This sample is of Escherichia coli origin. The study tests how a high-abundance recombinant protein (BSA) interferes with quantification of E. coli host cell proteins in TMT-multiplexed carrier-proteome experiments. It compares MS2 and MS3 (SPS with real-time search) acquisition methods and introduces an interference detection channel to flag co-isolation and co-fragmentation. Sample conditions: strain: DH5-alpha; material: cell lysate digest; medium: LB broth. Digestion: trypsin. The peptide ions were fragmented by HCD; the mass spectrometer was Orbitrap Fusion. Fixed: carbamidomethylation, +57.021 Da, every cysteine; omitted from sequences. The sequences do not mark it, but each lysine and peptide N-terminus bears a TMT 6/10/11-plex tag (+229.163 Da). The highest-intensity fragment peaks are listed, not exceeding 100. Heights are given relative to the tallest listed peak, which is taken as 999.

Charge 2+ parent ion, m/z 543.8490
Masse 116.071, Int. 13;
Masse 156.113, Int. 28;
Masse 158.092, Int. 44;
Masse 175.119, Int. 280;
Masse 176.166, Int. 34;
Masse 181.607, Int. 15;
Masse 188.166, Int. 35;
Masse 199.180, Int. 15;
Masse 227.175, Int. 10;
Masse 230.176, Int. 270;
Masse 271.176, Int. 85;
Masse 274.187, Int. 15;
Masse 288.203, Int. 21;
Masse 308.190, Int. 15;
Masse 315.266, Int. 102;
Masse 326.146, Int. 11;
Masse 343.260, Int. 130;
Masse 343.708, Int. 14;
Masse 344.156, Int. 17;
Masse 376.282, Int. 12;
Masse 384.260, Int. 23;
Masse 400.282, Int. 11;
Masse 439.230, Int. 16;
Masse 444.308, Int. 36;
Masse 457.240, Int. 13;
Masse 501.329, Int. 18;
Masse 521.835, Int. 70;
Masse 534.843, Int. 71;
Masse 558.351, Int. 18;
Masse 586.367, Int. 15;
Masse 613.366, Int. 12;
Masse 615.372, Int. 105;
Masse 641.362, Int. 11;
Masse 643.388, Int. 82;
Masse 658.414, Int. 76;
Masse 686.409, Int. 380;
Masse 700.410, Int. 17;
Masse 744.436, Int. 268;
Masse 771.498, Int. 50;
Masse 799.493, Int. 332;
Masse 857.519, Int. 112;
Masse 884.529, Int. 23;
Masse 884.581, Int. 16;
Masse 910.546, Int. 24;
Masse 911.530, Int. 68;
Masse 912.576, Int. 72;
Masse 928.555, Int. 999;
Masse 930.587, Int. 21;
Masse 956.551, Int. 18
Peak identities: 686.41 -> b6 | 799.49 -> b7 | 175.12 -> y1 | 744.44 -> y8 | 343.26 -> b1 | 615.37 -> b5 | 315.27 -> a1 | 271.18 -> y2-NH3 | 643.39 -> y7 | 658.41 -> a6 | 912.58 -> b8 | 534.84 -> parent-H2O++ | 771.50 -> a7 | 158.09 -> y1-NH3 | 444.31 -> b2 | 384.26 -> y3-NH3 | 288.20 -> y2 | 501.33 -> b3 | 558.35 -> b4 | 884.58 -> a8 | 199.18 -> internal LL-CO | 586.37 -> y6 | 227.18 -> internal LL
Putative peptide: LTGGGALLR
Match confidence: 0.99
Elemental formula: C45[13C]4H88N13[15N]O13
Calculated mass: 1085.6760 Da
Intensity explained: 54%
Bonds covered: 8 of 8
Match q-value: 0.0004
Protein match: Cell shape-determining protein MreB (mreB, P0A9X4)
Taxon: Escherichia coli
Cleavage: one end was not made by the enzyme